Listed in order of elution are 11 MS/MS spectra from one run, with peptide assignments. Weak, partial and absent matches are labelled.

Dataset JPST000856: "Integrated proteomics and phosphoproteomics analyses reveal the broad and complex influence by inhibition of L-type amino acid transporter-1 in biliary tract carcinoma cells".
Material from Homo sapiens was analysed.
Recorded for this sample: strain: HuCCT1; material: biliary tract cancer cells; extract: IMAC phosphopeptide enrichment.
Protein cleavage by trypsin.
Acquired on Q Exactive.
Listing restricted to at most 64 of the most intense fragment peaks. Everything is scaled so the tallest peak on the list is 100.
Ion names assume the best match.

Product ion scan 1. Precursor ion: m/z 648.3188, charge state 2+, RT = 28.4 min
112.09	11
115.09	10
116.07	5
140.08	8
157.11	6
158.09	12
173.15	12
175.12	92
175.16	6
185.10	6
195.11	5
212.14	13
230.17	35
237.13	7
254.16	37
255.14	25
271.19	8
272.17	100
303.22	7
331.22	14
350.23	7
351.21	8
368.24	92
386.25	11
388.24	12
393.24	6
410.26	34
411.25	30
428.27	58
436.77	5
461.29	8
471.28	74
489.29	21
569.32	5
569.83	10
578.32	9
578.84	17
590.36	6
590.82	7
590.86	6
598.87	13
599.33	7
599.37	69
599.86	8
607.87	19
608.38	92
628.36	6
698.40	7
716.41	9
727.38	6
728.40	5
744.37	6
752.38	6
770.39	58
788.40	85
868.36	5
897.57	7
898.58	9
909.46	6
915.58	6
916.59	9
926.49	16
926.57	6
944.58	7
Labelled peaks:
y1 +R	175.12
y2 +P	272.17
y3 +R	428.27
b1 +[TMT6plex]-T	331.22
b2 +G	388.24
b3 +T	489.29
b6 +PS[Phospho]D	868.36
y1-H2O	157.11
y1-NH3	158.09
y2-H2O	254.16
y2-NH3	255.14
y3-H2O	410.26
y3-NH3	411.25
b3-H2O	471.28
b6-H3PO4	770.39
b7-H3PO4	926.49
a1	303.22
a3	461.29
precursor-H3PO4²⁺	599.33
Imm-R-NH3	112.09
intact tag	230.17
Proposed sequence: [TMT6plex]-TGTPS[Phospho]DRPR (moderate, 75%)

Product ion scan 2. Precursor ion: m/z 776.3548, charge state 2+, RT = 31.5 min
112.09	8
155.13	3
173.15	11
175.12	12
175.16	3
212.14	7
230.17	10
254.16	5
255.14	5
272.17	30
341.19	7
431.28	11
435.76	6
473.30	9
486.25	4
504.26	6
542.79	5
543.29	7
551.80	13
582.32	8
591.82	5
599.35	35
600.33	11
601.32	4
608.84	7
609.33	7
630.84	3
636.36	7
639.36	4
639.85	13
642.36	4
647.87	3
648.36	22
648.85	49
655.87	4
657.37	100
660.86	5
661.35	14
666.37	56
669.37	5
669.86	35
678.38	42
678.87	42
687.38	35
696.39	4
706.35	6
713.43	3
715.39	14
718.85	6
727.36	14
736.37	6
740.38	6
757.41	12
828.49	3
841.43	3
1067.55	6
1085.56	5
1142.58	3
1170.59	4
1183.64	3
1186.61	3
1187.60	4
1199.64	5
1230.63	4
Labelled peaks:
y1 +R	175.12
y2 +P	272.17
b2 +[TMT6plex]-SR	473.30
y2-H2O	254.16
y2-NH3	255.14
y3-H3PO4	341.19
y4-H3PO4	504.26
y6-H3PO4	757.41
b4-H3PO4	599.35
b5-H3PO4	696.39
precursor-H3PO4²⁺	727.36
Imm-R-NH3	112.09
intact tag	230.17
Proposed sequence: [TMT6plex]-SRGS[Phospho]PRYS[Phospho]PR (high, 95%)

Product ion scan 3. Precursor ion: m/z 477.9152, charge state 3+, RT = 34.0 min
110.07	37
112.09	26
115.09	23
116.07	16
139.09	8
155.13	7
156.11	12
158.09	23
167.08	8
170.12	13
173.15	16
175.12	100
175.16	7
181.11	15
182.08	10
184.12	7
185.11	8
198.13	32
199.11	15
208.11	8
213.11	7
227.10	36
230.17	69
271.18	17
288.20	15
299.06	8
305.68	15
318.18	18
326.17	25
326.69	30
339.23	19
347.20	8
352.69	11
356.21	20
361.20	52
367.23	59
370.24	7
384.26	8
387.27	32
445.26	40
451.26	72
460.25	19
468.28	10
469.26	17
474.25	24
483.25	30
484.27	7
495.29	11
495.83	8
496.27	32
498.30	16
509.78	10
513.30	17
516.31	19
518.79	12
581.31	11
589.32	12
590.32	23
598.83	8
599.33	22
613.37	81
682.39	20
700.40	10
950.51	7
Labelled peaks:
y1 +R	175.12
y2 +L	288.20
y3 +V	387.27
y4 +E	516.31
y5 +P	613.37
b1 +[TMT6plex]-H	367.23
b1²⁺	184.12
b2 +E	496.27
b3²⁺ +R	326.69
y1-NH3	158.09
y2-NH3	271.18
y3-NH3	370.24
y4-H2O	498.30
y6-H3PO4	682.39
y8-H3PO4²⁺	484.27
b3-NH3²⁺	318.18
b4-H3PO4²⁺	361.20
b6-H3PO4²⁺	474.25
a1	339.23
a2	468.28
precursor-H3PO4³⁺	445.26
internal-PE-CO	199.11
internal-PE	227.10
internal-PEV	326.17
Imm-H	110.07
Imm-R-NH3	112.09
intact tag	230.17
Proposed sequence: [TMT6plex]-HERS[Phospho]PEVLR (very high, 99%)

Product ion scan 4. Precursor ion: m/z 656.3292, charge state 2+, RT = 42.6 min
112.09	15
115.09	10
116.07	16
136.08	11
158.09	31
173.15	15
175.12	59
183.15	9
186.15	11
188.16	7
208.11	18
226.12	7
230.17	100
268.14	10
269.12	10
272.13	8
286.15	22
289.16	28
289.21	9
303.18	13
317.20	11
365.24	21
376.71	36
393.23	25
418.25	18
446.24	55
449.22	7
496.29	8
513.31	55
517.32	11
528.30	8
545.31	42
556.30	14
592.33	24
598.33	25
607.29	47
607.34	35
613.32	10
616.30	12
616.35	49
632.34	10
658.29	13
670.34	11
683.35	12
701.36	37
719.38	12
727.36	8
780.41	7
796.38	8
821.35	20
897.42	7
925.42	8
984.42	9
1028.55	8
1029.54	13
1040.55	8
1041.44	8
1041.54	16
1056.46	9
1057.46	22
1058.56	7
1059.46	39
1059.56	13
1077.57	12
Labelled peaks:
y1 +R	175.12
y2 +Q	303.18
y4 +PI	513.31
b1 +[TMT6plex]-S	317.20
b2 +E	446.24
b3 +V	545.31
b4 +S	632.34
y1-NH3	158.09
y2-NH3	286.15
y4-NH3	496.29
b5-H3PO4	701.36
a1	289.21
a2	418.25
a3	517.32
precursor-H3PO4²⁺	607.34
Imm-R-NH3	112.09
intact tag	230.17
Proposed sequence: [TMT6plex]-SEVSS[Phospho]PIQR (very high, 99%)

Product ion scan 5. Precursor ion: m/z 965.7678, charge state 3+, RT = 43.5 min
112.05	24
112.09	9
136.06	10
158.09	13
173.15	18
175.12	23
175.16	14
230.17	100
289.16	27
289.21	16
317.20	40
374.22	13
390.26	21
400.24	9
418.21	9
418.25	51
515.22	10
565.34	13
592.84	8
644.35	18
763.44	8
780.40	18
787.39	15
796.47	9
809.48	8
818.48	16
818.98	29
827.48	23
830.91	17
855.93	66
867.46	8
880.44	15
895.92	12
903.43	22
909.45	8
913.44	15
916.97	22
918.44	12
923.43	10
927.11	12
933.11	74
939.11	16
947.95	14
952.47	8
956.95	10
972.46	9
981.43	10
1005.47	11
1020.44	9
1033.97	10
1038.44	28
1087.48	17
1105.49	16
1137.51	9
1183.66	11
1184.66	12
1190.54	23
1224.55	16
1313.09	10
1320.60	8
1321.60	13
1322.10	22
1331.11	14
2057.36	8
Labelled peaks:
y1 +R	175.12
y3 +GG	289.16
y4 +E	418.21
y10	981.43
y11 +G	1038.44
y12 +V	1137.51
y13 +S	1224.55
y15²⁺ +K[TMT6plex]E	855.93
y16²⁺ +D	913.44
b1 +[TMT6plex]-S	317.20
b2 +T	418.25
b4 +PE	644.35
b7 +SGD	903.43
y1-NH3	158.09
y5-NH3	515.22
y11-H2O	1020.44
y17-H3PO4²⁺	947.95
y18-H3PO4²⁺	1005.47
y19-H3PO4²⁺	1033.97
b2-H2O	400.24
b8-H3PO4	972.46
b9-H3PO4	1087.48
b11-H3PO4²⁺	787.39
b12-H3PO4²⁺	830.91
b13-H3PO4²⁺	880.44
b15-H3PO4²⁺	952.47
a1	289.21
a2	390.26
precursor-H3PO4³⁺	933.11
Imm-R-NH3	112.09
intact tag	230.17
Proposed sequence: [TMT6plex]-STPESGDS[Phospho]DK[TMT6plex]ESVGSSSTSNEGGR (high, 95%)

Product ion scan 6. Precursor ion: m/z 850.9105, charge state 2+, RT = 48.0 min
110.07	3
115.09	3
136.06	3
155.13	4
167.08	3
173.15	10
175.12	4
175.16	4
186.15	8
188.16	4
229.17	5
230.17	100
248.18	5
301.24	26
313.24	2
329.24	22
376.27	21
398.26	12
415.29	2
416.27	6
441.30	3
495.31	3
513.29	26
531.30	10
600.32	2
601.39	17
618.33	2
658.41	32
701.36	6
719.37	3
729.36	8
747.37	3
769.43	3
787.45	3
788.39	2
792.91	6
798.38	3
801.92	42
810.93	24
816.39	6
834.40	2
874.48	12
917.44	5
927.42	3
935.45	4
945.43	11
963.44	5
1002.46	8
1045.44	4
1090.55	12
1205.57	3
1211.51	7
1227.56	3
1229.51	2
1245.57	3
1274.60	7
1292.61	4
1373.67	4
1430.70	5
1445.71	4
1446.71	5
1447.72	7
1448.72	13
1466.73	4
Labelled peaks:
y1 +K[TMT6plex]	376.27
y3 +PQ	601.39
y4 +G	658.41
y5 +E	787.45
b1 +[TMT6plex]-V	329.24
b2 +S	416.27
b3 +D	531.30
b4 +S	618.33
b5 +E	747.37
y5-H2O	769.43
y10-H3PO4	1274.60
b2-H2O	398.26
b3-H2O	513.29
b4-H2O	600.32
b5-H2O	729.36
b6-H3PO4	816.39
b7-H3PO4	945.43
b8-H3PO4	1002.46
b10-H3PO4	1227.56
a1	301.24
a5	719.37
precursor-H3PO4²⁺	801.92
intact tag	230.17
Proposed sequence: [TMT6plex]-VSDSES[Phospho]EGPQK[TMT6plex] (low, 55%); else [TMT6plex]-VS[Phospho]DSESEGPQK[TMT6plex] (very low, 25%); else [TMT6plex]-VSDS[Phospho]ESEGPQK[TMT6plex] (very low, 15%)

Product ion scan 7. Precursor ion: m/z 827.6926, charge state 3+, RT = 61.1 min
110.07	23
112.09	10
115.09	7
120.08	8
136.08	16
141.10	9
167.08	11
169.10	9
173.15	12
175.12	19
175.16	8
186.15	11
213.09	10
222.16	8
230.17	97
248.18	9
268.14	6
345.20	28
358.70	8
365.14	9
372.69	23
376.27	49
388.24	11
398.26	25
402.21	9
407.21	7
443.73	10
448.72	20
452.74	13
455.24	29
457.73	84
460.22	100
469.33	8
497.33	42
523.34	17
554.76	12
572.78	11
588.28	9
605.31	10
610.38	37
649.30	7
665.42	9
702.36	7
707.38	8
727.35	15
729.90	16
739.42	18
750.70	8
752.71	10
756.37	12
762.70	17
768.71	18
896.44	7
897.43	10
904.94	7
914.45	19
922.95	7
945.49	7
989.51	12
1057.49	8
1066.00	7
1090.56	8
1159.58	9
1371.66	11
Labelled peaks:
y1 +K[TMT6plex]	376.27
y2 +F	523.34
y3 +S	610.38
y4 +E	739.42
y6 +YS	989.51
y7 +T	1090.56
b1 +[TMT6plex]-D	345.20
b2 +D	460.22
b3 +Q	588.28
b4²⁺ +R	372.69
y8-H3PO4	1159.58
y10-H3PO4	1371.66
b4-NH3	727.35
b5-H2O²⁺	407.21
b6-H3PO4	914.45
b6-H3PO4²⁺	457.73
internal-PD	213.09
Imm-R-NH3	112.09
Imm-F	120.08
Imm-Y	136.08
intact tag	230.17
Proposed sequence: [TMT6plex]-DDQRST[Phospho]PDS[Phospho]TYSESFK[TMT6plex] (low, 45%); else [TMT6plex]-DDQRS[Phospho]TPDS[Phospho]TYSESFK[TMT6plex] (low, 40%); else [TMT6plex]-DDQRST[Phospho]PDST[Phospho]YSESFK[TMT6plex] (very low, 5%)

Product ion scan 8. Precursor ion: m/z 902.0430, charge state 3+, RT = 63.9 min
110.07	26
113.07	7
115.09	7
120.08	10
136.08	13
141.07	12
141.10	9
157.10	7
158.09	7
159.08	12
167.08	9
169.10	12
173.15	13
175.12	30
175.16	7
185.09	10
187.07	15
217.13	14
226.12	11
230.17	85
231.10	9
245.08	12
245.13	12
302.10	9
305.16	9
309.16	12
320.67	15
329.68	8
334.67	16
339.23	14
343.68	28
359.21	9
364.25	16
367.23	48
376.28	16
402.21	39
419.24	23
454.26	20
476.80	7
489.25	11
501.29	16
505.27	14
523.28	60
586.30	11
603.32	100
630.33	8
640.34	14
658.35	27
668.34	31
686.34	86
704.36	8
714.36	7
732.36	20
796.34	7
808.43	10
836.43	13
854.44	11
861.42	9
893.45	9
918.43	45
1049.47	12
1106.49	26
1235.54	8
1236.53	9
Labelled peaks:
y1 +R	175.12
y3 +PF	419.24
y5 +PS	603.32
y6 +E	732.36
y7 +E	861.42
y8 +G	918.43
y9 +M	1049.47
y10 +G	1106.49
y11 +E	1235.54
b1 +[TMT6plex]-H	367.23
b2 +S	454.26
y1-NH3	158.09
y2-NH3	305.16
y3-NH3	402.21
y4-NH3	489.25
y4-NH3²⁺	245.13
y5-NH3	586.30
y6-H2O	714.36
b3-H3PO4	523.28
b4-H3PO4	686.34
b4-H3PO4²⁺	343.68
b6-H3PO4	854.44
a1	339.23
internal-GT-H2O	141.07
internal-PA-CO	141.10
internal-PS-CO	157.10
internal-GT	159.08
internal-PS-H2O	167.08
internal-PA	169.10
internal-PS	185.09
internal-EG	187.07
internal-PAG	226.12
internal-TE	231.10
internal-ED	245.08
internal-DEG	302.10
Imm-H	110.07
Imm-F	120.08
Imm-Y	136.08
intact tag	230.17
y11 isotope	1236.53
Proposed sequence: [TMT6plex]-HSS[Phospho]YPAGTEDDEGMGEEPSPFR (low, 60%); else [TMT6plex]-HSSYPAGT[Phospho]EDDEGMGEEPSPFR (very low, 35%)

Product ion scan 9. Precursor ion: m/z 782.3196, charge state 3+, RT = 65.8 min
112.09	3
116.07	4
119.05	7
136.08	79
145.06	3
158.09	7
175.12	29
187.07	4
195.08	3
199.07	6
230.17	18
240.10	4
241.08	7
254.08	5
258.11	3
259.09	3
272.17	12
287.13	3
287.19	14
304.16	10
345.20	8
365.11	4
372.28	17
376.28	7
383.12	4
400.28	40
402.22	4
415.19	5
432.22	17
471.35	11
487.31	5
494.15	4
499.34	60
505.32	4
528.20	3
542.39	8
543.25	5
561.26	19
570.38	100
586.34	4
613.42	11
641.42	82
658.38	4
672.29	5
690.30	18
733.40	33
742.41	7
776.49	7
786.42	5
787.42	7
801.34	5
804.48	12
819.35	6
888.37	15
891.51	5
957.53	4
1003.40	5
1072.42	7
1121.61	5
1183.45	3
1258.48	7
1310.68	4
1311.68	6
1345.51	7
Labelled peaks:
y1 +R	175.12
y2 +E	304.16
y3 +Q	432.22
y4 +E	561.26
y5 +E	690.30
y6 +E	819.35
b1 +[TMT6plex]-G	287.19
b2 +L	400.28
b3 +V	499.34
b4 +A	570.38
b5 +A	641.42
b6 +Y	804.48
b7 +S	891.51
y1-NH3	158.09
y2-NH3	287.13
y3-NH3	415.19
y4-H2O	543.25
y5-H2O	672.29
y6-H2O	801.34
y7-H3PO4	888.37
y8-H3PO4	1003.40
a2	372.28
a3	471.35
a4	542.39
a5	613.42
a6	776.49
internal-SG	145.06
internal-GE	187.07
internal-EQ-H2O	240.10
internal-EE-H2O	241.08
internal-EQ	258.11
internal-EE	259.09
Imm-R-NH3	112.09
Imm-Y	136.08
intact tag	230.17
Proposed sequence: [TMT6plex]-GLVAAYSGES[Phospho]DS[Phospho]EEEQER (high, 95%)

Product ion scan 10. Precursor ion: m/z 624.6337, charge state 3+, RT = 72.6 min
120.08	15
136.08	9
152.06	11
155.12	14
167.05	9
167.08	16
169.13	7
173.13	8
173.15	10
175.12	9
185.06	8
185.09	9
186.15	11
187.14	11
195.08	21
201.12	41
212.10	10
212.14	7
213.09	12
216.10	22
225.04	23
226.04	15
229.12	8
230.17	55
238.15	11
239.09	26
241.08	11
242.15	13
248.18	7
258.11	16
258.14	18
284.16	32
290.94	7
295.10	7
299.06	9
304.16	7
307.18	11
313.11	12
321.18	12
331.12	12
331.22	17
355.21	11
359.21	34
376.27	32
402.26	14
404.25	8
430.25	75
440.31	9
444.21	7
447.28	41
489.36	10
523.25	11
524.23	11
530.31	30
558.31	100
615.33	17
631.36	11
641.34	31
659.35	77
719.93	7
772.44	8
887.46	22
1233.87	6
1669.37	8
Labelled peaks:
b1 +[TMT6plex]-E	359.21
b2 +A	430.25
b3 +Q	558.31
b4 +T	659.35
b5 +L	772.44
b6 +D	887.46
y2-H3PO4	201.12
b4-H2O	641.34
a1	331.22
a2	402.26
a3	530.31
a4	631.36
internal-DSQ-H2O	313.11
internal-DSQ	331.12
internal-LDSQ	444.21
intact tag	230.17
Proposed sequence: [TMT6plex]-EAQTLDSQIQETS[Phospho]I (moderate, 70%); else [TMT6plex]-EAQTLDS[Phospho]QIQETSI (very low, 20%); else [TMT6plex]-EAQTLDSQIQET[Phospho]SI (very low, 5%)

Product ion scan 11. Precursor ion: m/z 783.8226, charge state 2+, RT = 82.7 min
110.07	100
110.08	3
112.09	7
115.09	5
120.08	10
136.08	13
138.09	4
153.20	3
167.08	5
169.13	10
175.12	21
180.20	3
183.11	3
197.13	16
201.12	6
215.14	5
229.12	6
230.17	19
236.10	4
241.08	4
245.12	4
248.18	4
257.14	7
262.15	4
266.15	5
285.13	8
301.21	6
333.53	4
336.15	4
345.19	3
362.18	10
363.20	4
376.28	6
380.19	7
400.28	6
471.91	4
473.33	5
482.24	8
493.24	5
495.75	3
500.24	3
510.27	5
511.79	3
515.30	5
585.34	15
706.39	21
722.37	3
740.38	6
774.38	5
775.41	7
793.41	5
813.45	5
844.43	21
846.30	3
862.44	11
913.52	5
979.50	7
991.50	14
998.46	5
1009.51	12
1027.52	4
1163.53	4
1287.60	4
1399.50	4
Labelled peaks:
y1 +R	175.12
y2 +S	262.15
y3 +T	363.20
y4 +F	510.27
y6 +PV	706.39
y7 +S	793.41
y2-NH3	245.12
y3-H2O	345.19
y4-NH3	493.24
y7-H2O	775.41
y8-H3PO4	862.44
y9-H3PO4	1009.51
b3-H3PO4	362.18
internal-PV-CO	169.13
internal-PV	197.13
internal-HF-CO	257.14
internal-HF	285.13
Imm-H	110.07
Imm-R-NH3	112.09
Imm-F	120.08
Proposed sequence: [Acetyl]-S[Phospho]IHFS[Phospho]SPVFTSR (low, 50%); else [Acetyl]-S[Phospho]IHFSS[Phospho]PVFTSR (low, 50%)